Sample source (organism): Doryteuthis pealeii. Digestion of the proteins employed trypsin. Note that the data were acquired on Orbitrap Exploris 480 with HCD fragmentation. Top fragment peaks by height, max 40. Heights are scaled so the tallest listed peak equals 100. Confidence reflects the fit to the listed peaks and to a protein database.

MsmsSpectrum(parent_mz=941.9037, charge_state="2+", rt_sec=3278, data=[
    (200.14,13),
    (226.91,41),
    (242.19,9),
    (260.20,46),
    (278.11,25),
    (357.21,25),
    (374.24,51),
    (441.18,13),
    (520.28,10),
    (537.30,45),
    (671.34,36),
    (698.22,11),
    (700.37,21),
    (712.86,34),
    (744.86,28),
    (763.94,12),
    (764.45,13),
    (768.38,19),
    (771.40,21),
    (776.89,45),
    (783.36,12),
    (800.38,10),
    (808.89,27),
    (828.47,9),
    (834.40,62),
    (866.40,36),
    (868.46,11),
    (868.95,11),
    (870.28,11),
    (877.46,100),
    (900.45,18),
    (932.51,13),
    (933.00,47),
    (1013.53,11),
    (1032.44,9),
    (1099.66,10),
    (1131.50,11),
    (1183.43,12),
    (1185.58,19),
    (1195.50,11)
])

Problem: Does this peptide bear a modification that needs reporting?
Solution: Yes. Modification(s): trioxidation on C1 and oxidation on M4.

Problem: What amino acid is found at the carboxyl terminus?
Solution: K = lysine.

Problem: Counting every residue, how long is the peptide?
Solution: Its length is 15 residues.

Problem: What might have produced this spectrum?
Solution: C[Trioxidation]DQM[Oxidation]RGDIEAYYNLK [good, 90%]

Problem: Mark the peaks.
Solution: 260.20 is y2, 374.24 is y3, 537.30 is y4, 700.37 is y5, 771.40 is y6, 900.45 is y7, 1013.53 is y8, 1185.58 is y10, 671.34 is y11 2+, 744.86 is y12 2+, 808.89 is y13 2+, 866.40 is y14 2+, 698.22 is b5, 870.28 is b7, 1183.43 is b10, 242.19 is y2-H2O, 357.21 is y3-NH3, 520.28 is y4-NH3, 712.86 is y12-CH4SO 2+, 776.89 is y13-CH4SO 2+, 800.38 is y13-NH3 2+, 834.40 is y14-CH4SO 2+, 278.11 is internal YN, 441.18 is internal YYN

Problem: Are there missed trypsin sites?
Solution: Uncut after R5; total 1.

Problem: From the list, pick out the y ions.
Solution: y2, y3, y4, y5, y6, y7, y8, y10, y11, y12, y13 and y14.